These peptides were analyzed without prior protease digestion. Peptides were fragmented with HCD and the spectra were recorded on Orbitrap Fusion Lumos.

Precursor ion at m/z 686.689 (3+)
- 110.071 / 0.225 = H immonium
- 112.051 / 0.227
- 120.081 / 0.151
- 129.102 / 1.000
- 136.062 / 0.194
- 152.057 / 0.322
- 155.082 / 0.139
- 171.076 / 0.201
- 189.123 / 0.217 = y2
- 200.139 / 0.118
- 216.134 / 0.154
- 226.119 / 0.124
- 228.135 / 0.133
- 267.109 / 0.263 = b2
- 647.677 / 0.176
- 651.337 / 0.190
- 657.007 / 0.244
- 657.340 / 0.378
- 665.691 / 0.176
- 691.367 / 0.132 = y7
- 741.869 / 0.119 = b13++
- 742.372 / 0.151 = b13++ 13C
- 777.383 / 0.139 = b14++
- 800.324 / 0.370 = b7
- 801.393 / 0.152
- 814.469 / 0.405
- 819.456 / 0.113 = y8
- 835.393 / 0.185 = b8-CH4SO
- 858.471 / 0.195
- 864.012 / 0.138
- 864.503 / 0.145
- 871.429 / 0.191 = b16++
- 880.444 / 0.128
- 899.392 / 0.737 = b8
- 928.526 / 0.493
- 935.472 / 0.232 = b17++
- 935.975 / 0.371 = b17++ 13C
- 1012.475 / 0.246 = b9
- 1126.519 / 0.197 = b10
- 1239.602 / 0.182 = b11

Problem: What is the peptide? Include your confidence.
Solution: HEM(ox)IESGVINLKDATSKVA - 99%

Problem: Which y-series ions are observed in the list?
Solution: y2, y7 and y8.

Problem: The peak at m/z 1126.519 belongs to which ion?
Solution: That's b10 at m/z 1126.519, in other words the first 10 residues (HEMIESGVIN), charge 1+.

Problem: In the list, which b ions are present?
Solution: b2, b7, b8, b9, b10, b11, b13, b14, b16 and b17.